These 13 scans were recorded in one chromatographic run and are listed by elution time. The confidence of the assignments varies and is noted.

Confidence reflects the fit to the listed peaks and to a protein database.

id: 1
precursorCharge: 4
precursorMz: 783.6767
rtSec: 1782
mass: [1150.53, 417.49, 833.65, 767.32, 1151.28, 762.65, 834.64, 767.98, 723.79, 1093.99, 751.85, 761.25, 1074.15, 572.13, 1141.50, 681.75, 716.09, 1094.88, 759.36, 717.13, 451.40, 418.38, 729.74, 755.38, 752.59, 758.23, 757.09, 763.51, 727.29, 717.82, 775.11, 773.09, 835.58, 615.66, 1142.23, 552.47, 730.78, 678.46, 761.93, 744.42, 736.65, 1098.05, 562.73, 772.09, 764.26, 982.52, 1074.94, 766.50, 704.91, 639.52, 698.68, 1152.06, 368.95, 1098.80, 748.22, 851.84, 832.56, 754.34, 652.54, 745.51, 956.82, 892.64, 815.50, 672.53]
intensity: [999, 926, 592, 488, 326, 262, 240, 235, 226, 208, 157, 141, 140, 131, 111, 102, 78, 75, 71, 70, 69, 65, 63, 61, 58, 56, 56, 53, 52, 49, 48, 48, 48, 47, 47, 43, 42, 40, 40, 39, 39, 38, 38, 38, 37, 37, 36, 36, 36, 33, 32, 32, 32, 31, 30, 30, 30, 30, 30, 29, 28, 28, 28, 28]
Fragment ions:
mz,ion
451.40,y1
552.47,y2
639.52,y3
833.65,y5
767.32,y15++
678.46,b4
832.56,b6
572.13,b10++
892.64,b19++
1093.99,b25++
1150.53,y25++ or b26++
834.64,y5 iso1
Assignment: K(tmtpro)TGSPGGPGVSGGSPAGGAGGGSSGLPPSTK(tmtpro) (confidence 0.70) or (tmtpro)-KTGSPGGPGVSGGSPAGGAGGGSSGLPPSTK(tmtpro) (confidence 0.25)
The fragments leave the site open.

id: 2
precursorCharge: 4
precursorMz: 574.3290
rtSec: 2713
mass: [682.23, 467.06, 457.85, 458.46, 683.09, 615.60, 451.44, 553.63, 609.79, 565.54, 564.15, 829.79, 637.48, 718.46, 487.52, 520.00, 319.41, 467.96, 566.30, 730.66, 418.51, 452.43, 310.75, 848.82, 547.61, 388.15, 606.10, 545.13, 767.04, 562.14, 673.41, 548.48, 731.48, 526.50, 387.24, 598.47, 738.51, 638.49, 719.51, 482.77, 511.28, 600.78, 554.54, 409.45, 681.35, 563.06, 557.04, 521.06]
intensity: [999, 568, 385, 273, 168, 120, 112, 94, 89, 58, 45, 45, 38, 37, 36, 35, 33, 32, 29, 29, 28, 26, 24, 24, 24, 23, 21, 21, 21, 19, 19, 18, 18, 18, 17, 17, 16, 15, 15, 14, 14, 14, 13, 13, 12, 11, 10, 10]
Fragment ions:
mz,ion
451.44,y1
637.48,y2
319.41,y2++
418.51,y4++
467.06,y5++
718.46,b6
682.23,b9++
730.66,b10++
829.79,b12++
553.63,b12+++
609.79,b13-H2O+++ or b13-NH3+++
452.43,y1 iso1
638.49,y2 iso1
719.51,b6 iso1
Assignment: FREGIDK(tmtpro)PDPPTWK(tmtpro) (confidence 0.60)

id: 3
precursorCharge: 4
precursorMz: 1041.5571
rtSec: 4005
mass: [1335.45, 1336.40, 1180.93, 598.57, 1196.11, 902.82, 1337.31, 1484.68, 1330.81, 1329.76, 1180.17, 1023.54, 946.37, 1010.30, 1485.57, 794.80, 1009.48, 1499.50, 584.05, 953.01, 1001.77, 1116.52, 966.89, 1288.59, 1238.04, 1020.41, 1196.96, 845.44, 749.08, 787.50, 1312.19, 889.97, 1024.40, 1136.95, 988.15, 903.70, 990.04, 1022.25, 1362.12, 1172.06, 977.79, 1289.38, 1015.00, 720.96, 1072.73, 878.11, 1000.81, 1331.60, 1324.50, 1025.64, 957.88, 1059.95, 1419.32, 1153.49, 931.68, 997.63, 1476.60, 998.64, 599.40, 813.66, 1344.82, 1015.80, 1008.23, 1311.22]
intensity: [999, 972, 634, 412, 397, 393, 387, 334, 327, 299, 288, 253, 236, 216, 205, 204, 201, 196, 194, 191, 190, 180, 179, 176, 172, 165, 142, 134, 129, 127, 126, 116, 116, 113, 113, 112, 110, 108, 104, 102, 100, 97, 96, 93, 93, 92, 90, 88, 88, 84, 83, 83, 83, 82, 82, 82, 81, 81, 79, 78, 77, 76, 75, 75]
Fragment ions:
mz,ion
598.57,y8++
749.08,y10++
813.66,y11++
878.11,y12++
1059.95,y15++
1116.52,y16++
1180.93,y18++
1238.04,y19++
1288.59,y20++
1362.12,y21++
1419.32,y22++
1499.50,y23++
584.05,b5++
720.96,b7++
902.82,b10++
1072.73,b14++
1484.68,b20++
1153.49,b22+++
1330.81,b27+++
Assignment: (tmtpro)-K(tmtpro)TQTVC(cam)NFTDGALVQHQ(deam)EWDGK(tmtpro)ESTITR (confidence 0.40) or (tmtpro)-K(tmtpro)TQTVC(cam)NFTDGALVQHQEWDGK(tmtpro)ESTITR isolated at M+1 (confidence 0.20) or (tmtpro)-K(tmtpro)TQTVC(cam)NFTDGALVQ(deam)HQEWDGK(tmtpro)ESTITR (confidence 0.15) or (tmtpro)-K(tmtpro)TQTVC(cam)N(deam)FTDGALVQHQEWDGK(tmtpro)ESTITR (confidence 0.10)

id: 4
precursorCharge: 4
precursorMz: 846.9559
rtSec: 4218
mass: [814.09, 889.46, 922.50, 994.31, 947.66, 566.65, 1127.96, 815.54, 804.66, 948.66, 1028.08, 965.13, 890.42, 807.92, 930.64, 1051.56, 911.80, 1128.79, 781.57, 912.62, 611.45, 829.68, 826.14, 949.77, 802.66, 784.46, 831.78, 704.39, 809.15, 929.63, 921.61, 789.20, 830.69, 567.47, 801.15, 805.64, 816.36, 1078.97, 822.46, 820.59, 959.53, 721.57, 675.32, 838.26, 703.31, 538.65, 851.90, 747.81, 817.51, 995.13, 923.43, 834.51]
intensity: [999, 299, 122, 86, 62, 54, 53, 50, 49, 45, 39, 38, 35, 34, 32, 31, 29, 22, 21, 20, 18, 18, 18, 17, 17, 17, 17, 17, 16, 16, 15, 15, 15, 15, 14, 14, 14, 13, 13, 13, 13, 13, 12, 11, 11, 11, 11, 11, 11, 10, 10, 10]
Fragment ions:
mz,ion
804.66,y11++
947.66,b9
889.46,b14++
930.64,b9-NH3
948.66,b9 iso1
Assignment: YAATSQVLLPSK(tmtpro)DVMQGTDEHVVC(cam)K(tmtpro) (confidence 0.99)

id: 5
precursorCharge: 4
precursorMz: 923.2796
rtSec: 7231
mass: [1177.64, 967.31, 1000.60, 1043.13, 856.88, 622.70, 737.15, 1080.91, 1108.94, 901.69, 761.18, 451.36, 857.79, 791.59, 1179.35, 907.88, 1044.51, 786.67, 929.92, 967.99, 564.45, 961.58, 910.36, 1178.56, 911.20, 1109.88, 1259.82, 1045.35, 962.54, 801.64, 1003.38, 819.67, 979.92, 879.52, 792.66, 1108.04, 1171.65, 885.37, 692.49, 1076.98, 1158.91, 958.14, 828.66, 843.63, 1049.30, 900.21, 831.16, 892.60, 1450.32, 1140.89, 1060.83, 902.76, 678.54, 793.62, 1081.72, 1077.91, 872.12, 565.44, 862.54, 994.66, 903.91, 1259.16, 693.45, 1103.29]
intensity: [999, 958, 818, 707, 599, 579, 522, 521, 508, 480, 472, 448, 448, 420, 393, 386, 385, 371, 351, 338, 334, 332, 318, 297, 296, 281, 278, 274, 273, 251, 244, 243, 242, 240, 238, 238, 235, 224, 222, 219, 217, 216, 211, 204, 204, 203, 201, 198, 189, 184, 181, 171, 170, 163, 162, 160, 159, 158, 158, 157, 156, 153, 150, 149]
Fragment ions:
mz,ion
451.36,y1
564.45,y2
692.49,y3
791.59,y4
961.58,y6
1003.38,y12++
622.70,b8++
737.15,b11++
786.67,b12++
1140.89,b15++
761.18,b15+++
872.12,b18+++
910.36,b19+++
565.44,y2 iso1
792.66,y4 iso1
Assignment: (tmtpro)-IRPTVQEDGGDVIYK(tmtpro)GFEDGIVQLK(tmtpro) isolated at M+1 (confidence 0.75) or (tmtpro)-IRPTVQ(deam)EDGGDVIYK(tmtpro)GFEDGIVQLK(tmtpro) (confidence 0.25)
Deamidation and a 13C precursor both add about 1 Da.

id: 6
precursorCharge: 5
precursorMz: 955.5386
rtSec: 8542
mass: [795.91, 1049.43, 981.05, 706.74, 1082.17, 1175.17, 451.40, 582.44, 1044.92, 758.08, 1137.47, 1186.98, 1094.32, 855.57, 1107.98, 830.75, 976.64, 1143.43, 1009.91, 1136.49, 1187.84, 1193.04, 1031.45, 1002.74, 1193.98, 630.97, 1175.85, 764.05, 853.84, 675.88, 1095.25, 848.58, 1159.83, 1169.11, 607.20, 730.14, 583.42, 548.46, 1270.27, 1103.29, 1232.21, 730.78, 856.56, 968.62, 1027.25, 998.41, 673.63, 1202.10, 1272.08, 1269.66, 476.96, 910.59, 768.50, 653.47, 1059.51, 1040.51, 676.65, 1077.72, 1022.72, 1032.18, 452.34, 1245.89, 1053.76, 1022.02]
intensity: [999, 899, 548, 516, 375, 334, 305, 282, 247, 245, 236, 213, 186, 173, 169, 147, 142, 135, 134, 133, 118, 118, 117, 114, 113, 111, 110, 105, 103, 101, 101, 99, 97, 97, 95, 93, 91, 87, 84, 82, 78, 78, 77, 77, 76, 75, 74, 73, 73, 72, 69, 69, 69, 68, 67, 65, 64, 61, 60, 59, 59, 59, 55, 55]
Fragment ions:
mz,ion
451.40,y1
582.44,y2
653.47,y3
768.50,y4
855.57,y5
968.62,y6
1143.43,y16++
1186.98,y17++
1175.85,y28+++
476.96,b3++
853.84,b10++
1009.91,b13++
1202.10,b17++
452.34,y1 iso1
583.42,y2 iso1
856.56,y5 iso1
Assignment: (tmtpro)-QSK(tmtpro)PVTTPEEIAQVATISAN(deam)GDK(tmtpro)EIGNIISDAMK(tmtpro) (confidence 0.25) or (tmtpro)-Q(deam)SK(tmtpro)PVTTPEEIAQVATISANGDK(tmtpro)EIGNIISDAMK(tmtpro) (confidence 0.15) or (tmtpro)-QSK(tmtpro)PVTTPEEIAQ(deam)VATISANGDK(tmtpro)EIGNIISDAMK(tmtpro) (confidence 0.15) or (tmtpro)-QSK(tmtpro)PVTTPEEIAQVATISANGDK(tmtpro)EIGN(deam)IISDAMK(tmtpro) (confidence 0.10)
The fragments leave the site open.

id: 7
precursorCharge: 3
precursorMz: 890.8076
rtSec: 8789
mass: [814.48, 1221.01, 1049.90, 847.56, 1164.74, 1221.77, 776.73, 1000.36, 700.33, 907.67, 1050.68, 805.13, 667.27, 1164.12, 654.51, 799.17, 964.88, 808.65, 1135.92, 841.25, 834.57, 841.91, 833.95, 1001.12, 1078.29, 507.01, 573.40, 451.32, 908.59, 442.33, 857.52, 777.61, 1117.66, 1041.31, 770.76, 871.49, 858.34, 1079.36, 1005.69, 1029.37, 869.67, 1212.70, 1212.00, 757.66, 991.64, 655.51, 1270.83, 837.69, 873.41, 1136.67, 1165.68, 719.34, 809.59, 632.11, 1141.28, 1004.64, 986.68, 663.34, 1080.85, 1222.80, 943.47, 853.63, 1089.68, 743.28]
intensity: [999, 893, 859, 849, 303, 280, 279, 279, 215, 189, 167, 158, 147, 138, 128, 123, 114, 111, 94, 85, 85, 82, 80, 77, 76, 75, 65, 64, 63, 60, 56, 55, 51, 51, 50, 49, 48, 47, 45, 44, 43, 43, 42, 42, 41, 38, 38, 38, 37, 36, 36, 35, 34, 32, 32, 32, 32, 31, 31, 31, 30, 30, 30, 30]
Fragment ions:
mz,ion
573.40,y6
743.28,y8
857.52,y9
1004.64,y10
1117.66,y11
442.33,b1
654.51,b3
833.95,b12++
907.67,b13++
964.88,b14++
1000.36,b15++
1049.90,b16++
1078.29,b17++
1135.92,b18++
1164.12,b19++
1221.01,b20++
655.51,b3 iso1
Assignment: (tmtpro)-HVIPM(ox)NPNTNDLFNAVGDGIVL (confidence 0.95)

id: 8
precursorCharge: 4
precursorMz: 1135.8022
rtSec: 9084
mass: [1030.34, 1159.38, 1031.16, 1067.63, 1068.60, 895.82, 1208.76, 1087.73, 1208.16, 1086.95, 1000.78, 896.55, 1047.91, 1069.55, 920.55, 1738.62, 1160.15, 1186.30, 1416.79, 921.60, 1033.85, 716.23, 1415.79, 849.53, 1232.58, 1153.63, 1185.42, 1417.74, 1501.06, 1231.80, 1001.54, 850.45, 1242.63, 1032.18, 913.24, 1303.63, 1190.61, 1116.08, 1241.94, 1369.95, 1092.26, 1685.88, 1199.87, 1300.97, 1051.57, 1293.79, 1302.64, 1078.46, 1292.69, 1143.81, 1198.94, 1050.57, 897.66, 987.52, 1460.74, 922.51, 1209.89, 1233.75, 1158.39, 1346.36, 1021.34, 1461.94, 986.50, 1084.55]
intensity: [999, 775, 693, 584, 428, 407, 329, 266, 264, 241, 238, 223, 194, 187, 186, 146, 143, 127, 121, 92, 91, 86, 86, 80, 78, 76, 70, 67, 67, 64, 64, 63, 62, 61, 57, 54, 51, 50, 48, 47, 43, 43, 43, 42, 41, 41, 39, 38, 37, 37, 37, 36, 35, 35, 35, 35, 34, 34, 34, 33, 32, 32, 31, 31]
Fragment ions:
mz,ion
986.50,y9
716.23,y13++
895.82,y16++
1030.34,y19++
1086.95,y20++
849.53,b6
920.55,b7
1067.63,b8
1292.69,b10
1241.94,b19++
1050.57,b8-NH3
1415.79,b23-H2O++ or a11
921.60,b7 iso1
1068.60,b8 iso1
Assignment: (tmtpro)-SNTGGQAFPQC(triox)VFDHWQILPGDPFDNSSRPSQVVAETR (confidence 0.35)

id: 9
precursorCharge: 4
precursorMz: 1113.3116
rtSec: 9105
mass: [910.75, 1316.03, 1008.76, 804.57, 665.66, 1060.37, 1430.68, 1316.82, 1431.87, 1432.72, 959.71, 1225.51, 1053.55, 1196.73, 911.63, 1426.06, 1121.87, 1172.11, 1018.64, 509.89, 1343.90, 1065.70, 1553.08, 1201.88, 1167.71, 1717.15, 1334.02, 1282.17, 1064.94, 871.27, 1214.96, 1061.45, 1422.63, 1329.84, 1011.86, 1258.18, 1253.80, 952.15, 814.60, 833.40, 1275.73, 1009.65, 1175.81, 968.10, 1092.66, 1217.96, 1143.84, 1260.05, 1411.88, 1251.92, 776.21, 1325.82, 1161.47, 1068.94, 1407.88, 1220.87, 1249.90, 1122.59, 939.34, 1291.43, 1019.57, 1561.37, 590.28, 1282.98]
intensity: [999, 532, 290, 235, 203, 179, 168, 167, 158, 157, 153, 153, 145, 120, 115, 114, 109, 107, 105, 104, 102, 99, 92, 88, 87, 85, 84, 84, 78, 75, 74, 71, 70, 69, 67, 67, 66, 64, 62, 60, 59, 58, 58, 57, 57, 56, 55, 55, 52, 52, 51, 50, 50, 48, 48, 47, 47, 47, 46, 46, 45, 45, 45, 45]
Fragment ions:
mz,ion
590.28,y5
776.21,y6
833.40,y7
910.75,y13++
1161.47,y17++
1217.96,y18++
1275.73,y19++
1561.37,y24++
1717.15,y27++
1018.64,b6
509.89,b6++
1329.84,b9
665.66,b9++
814.60,b12++
871.27,b13++
1008.76,b15++
1121.87,b17++
1258.18,b19++
1316.03,b20++
1426.06,b32+++
1196.73,b8-H2O
1019.57,b6 iso1
Assignment: (tmtpro)-IMRPTDVPDQGLLC(cam)DLLWSDPDK(tmtpro)DVQ(deam)GWGENDR (confidence 0.40) or (tmtpro)-IMRPTDVPDQGLLC(cam)DLLWSDPDK(tmtpro)DVQGWGENDR isolated at M+1 (confidence 0.15) or (tmtpro)-IMRPTDVPDQ(deam)GLLC(cam)DLLWSDPDK(tmtpro)DVQGWGENDR (confidence 0.15)

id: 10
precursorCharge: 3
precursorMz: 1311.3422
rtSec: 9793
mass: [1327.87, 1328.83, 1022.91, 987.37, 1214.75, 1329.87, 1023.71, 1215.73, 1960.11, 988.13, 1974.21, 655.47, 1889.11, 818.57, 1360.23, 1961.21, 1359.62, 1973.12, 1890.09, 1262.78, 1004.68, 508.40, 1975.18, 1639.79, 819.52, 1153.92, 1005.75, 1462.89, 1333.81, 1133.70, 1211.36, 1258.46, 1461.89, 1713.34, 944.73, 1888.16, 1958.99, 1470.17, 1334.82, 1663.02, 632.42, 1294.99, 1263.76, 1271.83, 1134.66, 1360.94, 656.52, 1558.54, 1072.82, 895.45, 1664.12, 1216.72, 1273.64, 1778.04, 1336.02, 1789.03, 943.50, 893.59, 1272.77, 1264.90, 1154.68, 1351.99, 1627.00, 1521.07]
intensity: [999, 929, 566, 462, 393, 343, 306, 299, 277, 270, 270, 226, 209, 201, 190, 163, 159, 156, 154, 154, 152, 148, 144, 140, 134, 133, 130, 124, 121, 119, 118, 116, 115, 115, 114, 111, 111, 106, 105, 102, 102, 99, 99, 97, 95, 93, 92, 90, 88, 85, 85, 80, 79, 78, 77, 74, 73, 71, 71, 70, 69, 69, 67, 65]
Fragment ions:
mz,ion
508.40,y2
655.47,y3
818.57,y4
1004.68,y5
1133.70,y6
1262.78,y7
1333.81,y8
1462.89,y9
1663.02,y11
1778.04,y12
1974.21,y14
987.37,y14++
1022.91,y15++
1072.82,y16++
1211.36,y18++
1359.62,y21++
1470.17,y23++
893.59,b6
1214.75,b9
1327.87,b10
1789.03,b14
1888.16,b15
944.73,b15++
1958.99,b16
656.52,y3 iso1
819.52,y4 iso1
1134.66,y6 iso1
1215.73,b9 iso1
1263.76,y7 iso1
1328.83,b10 iso1
1334.82,y8 iso1
1975.18,y14 iso1
Assignment: (tmtpro)-SLTTGETGYIPSNYVAPVDSIQ(deam)AEEWYFGK(tmtpro) (confidence 0.70) or (tmtpro)-SLTTGETGYIPSNYVAPVDSIQAEEWYFGK(tmtpro) isolated at M+1 (confidence 0.10) or (tmtpro)-SLTTGETGYIPSN(deam)YVAPVDSIQAEEWYFGK(tmtpro) (confidence 0.10)

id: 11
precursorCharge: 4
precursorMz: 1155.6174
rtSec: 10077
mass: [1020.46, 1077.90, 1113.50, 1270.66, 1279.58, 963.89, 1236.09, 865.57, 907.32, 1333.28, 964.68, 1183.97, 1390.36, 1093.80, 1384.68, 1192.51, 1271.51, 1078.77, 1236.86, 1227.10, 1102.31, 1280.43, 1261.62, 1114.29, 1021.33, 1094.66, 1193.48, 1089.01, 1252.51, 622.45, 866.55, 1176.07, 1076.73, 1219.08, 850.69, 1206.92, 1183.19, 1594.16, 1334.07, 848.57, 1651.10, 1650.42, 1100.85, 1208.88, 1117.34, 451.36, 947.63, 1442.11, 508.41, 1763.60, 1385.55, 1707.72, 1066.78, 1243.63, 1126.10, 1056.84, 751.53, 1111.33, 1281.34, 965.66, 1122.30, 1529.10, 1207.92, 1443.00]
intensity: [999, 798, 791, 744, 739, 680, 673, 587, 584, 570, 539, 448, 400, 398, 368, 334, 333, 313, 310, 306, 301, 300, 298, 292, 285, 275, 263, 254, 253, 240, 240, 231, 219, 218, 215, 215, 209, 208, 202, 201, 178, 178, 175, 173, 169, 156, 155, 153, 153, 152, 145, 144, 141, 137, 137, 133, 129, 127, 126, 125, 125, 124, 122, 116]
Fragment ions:
mz,ion
451.36,y1
508.41,y2
622.45,y3
751.53,y4
865.57,y5
1093.80,y7
1206.92,y8
1192.51,b19++
1236.09,b20++
1279.58,b21++
1384.68,b23++
1594.16,b27++
1650.42,b28++
1763.60,b30++
848.57,y5-NH3
947.63,y6-NH3
1076.73,y7-NH3
1183.97,b19-H2O++
866.55,y5 iso1
1094.66,y7 iso1
1207.92,y8 iso1
Assignment: (tmtpro)-QTPAQYLAQHEQ(deam)LLLDASASSPIDSSELLLEVNENGK(tmtpro) isolated at M+1 (confidence 0.30) or (tmtpro)-QTPAQYLAQ(deam)HEQLLLDASASSPIDSSELLLEVNENGK(tmtpro) isolated at M+1 (confidence 0.25) or (tmtpro)-QTPAQ(deam)YLAQHEQLLLDASASSPIDSSELLLEVNENGK(tmtpro) isolated at M+1 (confidence 0.20) or (tmtpro)-Q(deam)TPAQYLAQHEQLLLDASASSPIDSSELLLEVNENGK(tmtpro) isolated at M+1 (confidence 0.10)

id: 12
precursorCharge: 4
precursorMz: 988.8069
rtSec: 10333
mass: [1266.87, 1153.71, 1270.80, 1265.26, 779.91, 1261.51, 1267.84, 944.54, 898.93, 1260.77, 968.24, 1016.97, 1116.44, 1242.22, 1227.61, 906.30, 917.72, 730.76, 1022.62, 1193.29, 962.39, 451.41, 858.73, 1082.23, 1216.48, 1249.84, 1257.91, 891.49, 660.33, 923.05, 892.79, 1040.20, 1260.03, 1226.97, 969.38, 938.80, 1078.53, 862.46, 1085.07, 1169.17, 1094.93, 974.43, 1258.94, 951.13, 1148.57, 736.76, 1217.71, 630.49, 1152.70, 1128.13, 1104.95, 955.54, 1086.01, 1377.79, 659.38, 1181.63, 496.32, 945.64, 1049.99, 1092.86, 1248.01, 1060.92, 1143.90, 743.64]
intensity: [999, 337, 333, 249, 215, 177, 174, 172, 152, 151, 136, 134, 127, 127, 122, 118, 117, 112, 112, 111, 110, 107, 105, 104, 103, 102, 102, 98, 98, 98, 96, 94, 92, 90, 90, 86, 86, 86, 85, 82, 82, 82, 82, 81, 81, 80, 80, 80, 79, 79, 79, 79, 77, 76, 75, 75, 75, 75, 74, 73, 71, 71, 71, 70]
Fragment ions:
mz,ion
1040.20,y12++
736.76,y13+++
1169.17,y14++
660.33,b3
1260.03,b24+++
Assignment: (tmtpro)-QQVQELLDELDEQK(tmtpro)AQLEEQLK(tmtpro)EVR isolated at M+1 (confidence 0.35)

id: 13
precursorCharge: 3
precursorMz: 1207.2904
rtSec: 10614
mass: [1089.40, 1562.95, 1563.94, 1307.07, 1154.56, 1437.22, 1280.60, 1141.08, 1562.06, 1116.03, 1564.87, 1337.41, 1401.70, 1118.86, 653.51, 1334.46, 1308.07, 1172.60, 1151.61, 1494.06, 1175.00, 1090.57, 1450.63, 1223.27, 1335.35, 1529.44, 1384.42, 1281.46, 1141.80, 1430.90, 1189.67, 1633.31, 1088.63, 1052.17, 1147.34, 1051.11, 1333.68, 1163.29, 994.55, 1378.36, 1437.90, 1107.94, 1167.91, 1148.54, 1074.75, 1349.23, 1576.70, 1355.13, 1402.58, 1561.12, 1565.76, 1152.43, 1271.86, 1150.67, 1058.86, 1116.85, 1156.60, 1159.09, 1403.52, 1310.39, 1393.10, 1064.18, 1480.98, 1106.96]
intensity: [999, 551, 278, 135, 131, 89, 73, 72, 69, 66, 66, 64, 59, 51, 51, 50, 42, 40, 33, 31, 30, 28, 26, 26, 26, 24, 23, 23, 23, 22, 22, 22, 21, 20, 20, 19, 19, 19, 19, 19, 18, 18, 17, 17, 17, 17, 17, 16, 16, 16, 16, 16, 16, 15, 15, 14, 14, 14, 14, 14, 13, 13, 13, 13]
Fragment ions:
mz,ion
1189.67,y10
1437.22,y22++
Assignment: TAFDEAIAELDTLNEDSYK(tmtpro)DSTLIMQLLR (confidence 0.70)

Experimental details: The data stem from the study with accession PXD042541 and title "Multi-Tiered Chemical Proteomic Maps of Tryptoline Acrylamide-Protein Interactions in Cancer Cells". Sample species: Homo sapiens. The sample: strain: Ramos; material: cells. Proteolytic enzyme: trypsin. Fragmentation = CID. Fragment tolerance: 0.5 m/z.